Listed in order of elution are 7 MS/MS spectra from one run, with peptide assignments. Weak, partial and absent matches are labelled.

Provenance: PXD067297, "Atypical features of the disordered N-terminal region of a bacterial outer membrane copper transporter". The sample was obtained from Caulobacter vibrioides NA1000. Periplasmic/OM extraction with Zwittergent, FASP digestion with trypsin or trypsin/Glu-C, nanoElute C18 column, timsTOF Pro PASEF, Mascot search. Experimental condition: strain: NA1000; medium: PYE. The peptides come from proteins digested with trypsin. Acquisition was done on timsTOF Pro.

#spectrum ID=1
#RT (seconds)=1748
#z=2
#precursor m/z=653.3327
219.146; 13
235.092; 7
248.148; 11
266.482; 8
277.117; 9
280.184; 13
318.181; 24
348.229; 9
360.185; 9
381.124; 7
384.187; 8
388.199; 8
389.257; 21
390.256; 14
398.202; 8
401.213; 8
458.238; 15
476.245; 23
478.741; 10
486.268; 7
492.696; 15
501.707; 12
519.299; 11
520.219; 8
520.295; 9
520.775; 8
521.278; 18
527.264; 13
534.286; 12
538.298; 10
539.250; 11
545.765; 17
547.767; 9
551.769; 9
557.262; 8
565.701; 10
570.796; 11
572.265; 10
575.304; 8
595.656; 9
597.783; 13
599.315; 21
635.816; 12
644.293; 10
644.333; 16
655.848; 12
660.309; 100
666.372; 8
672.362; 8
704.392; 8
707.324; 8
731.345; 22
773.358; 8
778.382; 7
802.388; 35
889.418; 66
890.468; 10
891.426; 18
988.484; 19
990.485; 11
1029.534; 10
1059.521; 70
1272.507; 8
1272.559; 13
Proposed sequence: FVAVSAAGMAPER
Confidence: firm
Next best: n/a
Calculated mass: 1304.6547 Da
Explained intensity: 41%
Bonds covered: 7 of 12
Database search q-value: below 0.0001
Assignments: a2 at 219.15; b3 at 318.18; y3-NH3 at 384.19; y3 at 401.21; b5-H2O at 486.27; y12-H2O 2+ at 570.80; precursor-H2O 2+ at 644.33; y6 at 660.31; y7 at 731.35; y8 at 802.39; y9 at 889.42; y10 at 988.48; y11 at 1059.52

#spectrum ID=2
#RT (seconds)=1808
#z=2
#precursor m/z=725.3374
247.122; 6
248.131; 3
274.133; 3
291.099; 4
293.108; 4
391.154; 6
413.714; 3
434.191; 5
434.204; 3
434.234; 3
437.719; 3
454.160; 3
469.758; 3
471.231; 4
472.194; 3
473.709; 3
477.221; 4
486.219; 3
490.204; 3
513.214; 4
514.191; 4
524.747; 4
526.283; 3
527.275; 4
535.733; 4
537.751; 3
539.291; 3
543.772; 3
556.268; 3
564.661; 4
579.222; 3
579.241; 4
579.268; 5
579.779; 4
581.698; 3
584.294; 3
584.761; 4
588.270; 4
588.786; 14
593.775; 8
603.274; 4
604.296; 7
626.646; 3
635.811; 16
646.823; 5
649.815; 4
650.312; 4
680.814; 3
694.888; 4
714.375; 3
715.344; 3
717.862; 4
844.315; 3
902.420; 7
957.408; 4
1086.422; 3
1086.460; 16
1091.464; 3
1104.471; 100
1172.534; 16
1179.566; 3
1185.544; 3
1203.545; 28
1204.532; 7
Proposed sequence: FLHQGMTSSDVLD
Confidence: speculative
Next best: n/a
Assignments: b9-H2O 2+ at 486.22; b4 at 526.28; b11-NH3 2+ at 593.78; b12-H2O 2+ at 649.82; b12-NH3 2+ at 650.31; b8 at 902.42; b10-H2O at 1086.46; b10 at 1104.47; b11-H2O at 1185.54; b11 at 1203.55

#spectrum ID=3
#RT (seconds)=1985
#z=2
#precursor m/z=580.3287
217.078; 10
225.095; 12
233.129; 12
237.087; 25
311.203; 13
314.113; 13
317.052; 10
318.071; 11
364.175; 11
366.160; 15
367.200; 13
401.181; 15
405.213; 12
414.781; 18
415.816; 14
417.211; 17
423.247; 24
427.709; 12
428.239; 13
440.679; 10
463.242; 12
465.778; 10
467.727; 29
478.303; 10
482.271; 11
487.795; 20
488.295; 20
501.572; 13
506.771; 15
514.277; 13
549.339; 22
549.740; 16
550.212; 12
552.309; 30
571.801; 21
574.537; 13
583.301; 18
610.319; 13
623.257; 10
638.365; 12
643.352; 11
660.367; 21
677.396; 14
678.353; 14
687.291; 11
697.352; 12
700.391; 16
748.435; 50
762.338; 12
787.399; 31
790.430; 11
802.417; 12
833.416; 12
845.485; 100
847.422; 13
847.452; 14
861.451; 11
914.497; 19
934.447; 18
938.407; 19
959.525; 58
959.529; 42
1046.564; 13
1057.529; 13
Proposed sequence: LSNPAQAALFK
Confidence: firm
Next best: n/a
Calculated mass: 1158.6397 Da
Explained intensity: 28%
Bonds covered: 7 of 10
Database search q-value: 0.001
Assignments: y8 2+ at 423.25; y4 at 478.30; y5 at 549.34; PAQAAL internal at 552.31; y6-NH3 at 660.37; y6 at 677.40; y7 at 748.44; y8 at 845.49; y9 at 959.53; y10 at 1046.56

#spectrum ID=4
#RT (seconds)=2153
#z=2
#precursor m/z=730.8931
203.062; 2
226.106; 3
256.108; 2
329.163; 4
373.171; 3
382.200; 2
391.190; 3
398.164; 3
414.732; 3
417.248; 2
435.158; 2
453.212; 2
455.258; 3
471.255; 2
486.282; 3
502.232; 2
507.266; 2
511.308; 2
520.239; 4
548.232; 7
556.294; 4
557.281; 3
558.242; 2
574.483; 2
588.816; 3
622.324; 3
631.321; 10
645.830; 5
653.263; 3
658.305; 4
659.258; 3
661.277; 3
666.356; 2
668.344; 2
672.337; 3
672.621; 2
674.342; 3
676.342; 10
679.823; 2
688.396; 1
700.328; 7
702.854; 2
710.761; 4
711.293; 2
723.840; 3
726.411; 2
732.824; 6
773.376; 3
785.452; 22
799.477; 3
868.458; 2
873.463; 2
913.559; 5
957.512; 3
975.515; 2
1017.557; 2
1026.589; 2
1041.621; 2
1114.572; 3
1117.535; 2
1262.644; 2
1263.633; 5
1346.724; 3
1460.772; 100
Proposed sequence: LGDDFKPSALLER
Confidence: good
Next best: n/a
Calculated mass: 1459.7671 Da
Explained intensity: 52%
Bonds covered: 6 of 12
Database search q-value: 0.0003
Assignments: y3 at 417.25; a5 at 520.24; b5 at 548.23; y11 2+ at 645.83; y12 2+ at 674.34; b6 at 676.34; y6 at 688.40; b7 at 773.38; y7 at 785.45; y8 at 913.56; precursor at 1460.77

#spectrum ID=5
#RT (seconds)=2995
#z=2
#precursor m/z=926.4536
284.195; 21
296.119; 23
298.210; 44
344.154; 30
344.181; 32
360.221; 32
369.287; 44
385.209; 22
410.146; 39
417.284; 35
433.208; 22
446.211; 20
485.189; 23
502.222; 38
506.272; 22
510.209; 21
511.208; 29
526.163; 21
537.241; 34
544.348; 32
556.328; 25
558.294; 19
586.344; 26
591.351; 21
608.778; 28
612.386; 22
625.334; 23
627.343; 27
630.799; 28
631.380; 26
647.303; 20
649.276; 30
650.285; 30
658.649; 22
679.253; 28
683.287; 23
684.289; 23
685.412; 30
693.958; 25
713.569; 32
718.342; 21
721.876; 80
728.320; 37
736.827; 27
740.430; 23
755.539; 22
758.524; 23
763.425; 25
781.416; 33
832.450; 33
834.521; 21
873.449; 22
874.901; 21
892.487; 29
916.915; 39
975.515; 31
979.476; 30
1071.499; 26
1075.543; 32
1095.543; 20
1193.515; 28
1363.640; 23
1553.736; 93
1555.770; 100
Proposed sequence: LIAVFDVDSDKPAAFDE
Confidence: fair
Next best: n/a
Assignments: b3 at 298.21; y3 at 410.15; b5 at 544.35; y6 at 649.28; b14 2+ at 721.88; y13 2+ at 728.32; b7-H2O at 740.43; b8 at 873.45; b10 at 1075.54; y11 at 1193.52

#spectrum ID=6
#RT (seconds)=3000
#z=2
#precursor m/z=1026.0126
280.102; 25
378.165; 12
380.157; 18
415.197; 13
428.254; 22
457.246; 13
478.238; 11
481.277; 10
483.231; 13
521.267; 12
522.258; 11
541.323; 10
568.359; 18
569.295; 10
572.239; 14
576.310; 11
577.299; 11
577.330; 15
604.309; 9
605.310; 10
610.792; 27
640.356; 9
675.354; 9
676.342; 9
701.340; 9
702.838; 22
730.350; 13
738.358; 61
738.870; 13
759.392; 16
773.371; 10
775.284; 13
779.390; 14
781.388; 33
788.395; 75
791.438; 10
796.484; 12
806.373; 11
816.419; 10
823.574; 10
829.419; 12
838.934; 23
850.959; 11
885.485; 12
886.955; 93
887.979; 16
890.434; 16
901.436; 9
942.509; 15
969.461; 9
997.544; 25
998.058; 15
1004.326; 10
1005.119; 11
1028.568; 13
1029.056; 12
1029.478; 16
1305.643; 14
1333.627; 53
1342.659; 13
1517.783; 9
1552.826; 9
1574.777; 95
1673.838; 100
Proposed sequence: FITAGNASQLSDGAAAVVVME
Confidence: fair
Next best: n/a
Assignments: y3 at 378.17; y5 at 576.31; b6 at 604.31; b7 at 675.35; b9 at 890.43; a14 at 1305.64; b14 at 1333.63; b17 at 1574.78; b18 at 1673.84

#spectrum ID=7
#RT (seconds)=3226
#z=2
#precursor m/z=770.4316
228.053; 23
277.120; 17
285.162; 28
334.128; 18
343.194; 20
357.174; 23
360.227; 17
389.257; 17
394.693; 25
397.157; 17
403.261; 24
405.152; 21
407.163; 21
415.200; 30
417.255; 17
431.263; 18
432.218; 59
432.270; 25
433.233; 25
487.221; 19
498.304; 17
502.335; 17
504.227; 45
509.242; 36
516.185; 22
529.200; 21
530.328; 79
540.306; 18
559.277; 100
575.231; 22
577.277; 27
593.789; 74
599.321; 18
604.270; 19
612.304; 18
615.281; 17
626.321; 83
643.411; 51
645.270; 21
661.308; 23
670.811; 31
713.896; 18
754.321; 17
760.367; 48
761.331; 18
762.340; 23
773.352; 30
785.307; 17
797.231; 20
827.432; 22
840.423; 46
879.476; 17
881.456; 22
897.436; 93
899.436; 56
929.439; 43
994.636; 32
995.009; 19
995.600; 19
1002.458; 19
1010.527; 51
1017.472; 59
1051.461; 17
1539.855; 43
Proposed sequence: LGLFVLGVDPQERP
Confidence: good
Next best: n/a
Calculated mass: 1538.8457 Da
Explained intensity: 24%
Bonds covered: 6 of 13
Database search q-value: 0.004
Assignments: LFV internal at 360.23; b4 at 431.26; a5 at 502.34; b5 at 530.33; y5 at 626.32; b6 at 643.41; y13 2+ at 713.90; y7 at 840.42; y8 at 897.44; y9 at 1010.53